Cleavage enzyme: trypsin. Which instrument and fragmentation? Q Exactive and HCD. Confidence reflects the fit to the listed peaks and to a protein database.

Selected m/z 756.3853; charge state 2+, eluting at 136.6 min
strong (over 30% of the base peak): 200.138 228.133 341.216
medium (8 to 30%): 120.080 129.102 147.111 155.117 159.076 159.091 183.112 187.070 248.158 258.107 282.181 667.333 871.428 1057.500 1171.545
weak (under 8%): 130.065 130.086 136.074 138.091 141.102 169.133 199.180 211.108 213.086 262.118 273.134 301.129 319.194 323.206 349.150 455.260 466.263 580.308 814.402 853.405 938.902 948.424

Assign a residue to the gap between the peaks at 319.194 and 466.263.
The difference is 147.069, which corresponds to phenylalanine (F), residue mass 147.068.

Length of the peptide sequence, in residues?
It has 13 residues.

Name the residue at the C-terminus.
Lysine (K).

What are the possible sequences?
NLLNWGFSNFATK, confident, 99%

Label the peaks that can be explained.
* 120.080 = imm(F)
* 129.102 = y1-H2O
* 130.086 = y1-NH3
* 147.111 = y1
* 159.091 = imm(W)
* 200.138 = a2
* 211.108 = b2-NH3
* 228.133 = b2
* 248.158 = y2
* 262.118 = internal NF
* 273.134 = internal NW-CO
* 301.129 = internal NW
* 319.194 = y3
* 323.206 = b3-H2O
* 341.216 = b3
* 349.150 = internal FSN
* 455.260 = b4
* 466.263 = y4
* 580.308 = y5
* 667.333 = y6
* 814.402 = y7
* 853.405 = y8-H2O
* 871.428 = y8
* 1057.500 = y9
* 1171.545 = y10

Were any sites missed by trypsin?
Zero.

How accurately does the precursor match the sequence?
Theory gives m/z 756.3857; the error is then -0.5 ppm.

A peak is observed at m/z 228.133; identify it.
mz=228.133; ion=b2; description=the first 2 residues (NL), charge 1+